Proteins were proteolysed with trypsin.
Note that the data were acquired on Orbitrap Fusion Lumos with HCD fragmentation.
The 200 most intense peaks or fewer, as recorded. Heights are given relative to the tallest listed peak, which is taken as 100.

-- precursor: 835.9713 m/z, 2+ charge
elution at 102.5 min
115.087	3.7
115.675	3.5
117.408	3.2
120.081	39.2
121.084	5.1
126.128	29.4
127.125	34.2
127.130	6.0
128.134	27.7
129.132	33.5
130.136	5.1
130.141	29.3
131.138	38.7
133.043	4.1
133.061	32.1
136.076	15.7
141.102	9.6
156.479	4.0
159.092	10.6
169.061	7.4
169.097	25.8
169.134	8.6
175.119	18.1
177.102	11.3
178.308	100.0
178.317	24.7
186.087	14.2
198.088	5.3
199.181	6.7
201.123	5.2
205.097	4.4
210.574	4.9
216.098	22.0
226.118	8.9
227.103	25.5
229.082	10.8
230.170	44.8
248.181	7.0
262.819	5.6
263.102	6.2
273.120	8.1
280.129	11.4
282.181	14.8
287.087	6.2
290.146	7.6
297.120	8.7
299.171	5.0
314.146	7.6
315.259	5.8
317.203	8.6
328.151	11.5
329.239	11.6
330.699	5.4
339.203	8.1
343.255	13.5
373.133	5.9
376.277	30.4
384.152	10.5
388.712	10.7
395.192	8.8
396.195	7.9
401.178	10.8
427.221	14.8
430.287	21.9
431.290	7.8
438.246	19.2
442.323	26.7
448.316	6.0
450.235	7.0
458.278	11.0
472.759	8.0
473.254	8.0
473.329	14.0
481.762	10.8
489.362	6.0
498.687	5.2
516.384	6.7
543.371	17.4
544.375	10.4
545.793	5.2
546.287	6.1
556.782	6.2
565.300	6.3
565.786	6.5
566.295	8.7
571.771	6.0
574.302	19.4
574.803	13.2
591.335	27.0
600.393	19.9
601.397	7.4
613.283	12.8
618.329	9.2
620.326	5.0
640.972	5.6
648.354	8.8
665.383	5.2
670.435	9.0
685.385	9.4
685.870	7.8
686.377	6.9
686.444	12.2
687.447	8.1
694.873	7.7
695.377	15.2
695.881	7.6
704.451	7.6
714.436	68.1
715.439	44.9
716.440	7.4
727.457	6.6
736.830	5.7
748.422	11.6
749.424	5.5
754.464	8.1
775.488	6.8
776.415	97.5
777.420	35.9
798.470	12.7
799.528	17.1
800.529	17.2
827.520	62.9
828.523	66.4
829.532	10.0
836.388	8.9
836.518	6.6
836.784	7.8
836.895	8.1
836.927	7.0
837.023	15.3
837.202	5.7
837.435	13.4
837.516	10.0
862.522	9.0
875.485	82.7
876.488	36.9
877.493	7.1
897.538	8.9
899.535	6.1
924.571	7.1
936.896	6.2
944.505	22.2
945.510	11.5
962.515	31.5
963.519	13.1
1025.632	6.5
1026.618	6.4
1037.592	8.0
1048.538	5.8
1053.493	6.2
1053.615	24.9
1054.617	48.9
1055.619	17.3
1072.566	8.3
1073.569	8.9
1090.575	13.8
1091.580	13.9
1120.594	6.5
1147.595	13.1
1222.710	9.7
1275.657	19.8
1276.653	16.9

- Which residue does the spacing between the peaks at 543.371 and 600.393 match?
  A gap of 57.022 fits glycine (G), residue mass 57.021.

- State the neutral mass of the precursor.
  Subtract 1.00728 from the m/z and multiply the result by 2: 1669.928 Da.

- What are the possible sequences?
  (+229.16)-SLLGNLPEPALGFN
Probability: 0.99

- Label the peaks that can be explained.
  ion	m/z
y1	133.061
y2	280.129
y4	450.235
y6	618.329
b1	317.203
b2	430.287
b3	543.371
b4	600.393
b5	714.436
b6	827.520
b7	924.571
b8	1053.615
y2-NH3	263.102
a5	686.444
a6	799.528
imm(F)	120.081
intact tag	230.170
reporter	126.128
reporter	127.125
reporter	127.130
reporter	128.134
reporter	129.132
reporter	130.136
reporter	130.141
reporter	131.138
imm(F) 13C	121.084
b2 13C	431.290
b3 13C	544.375
b4 13C	601.397
a5 13C	687.447
b5 13C	715.439
b5 13C2	716.440
a6 13C	800.529
b6 13C	828.523
b6 13C2	829.532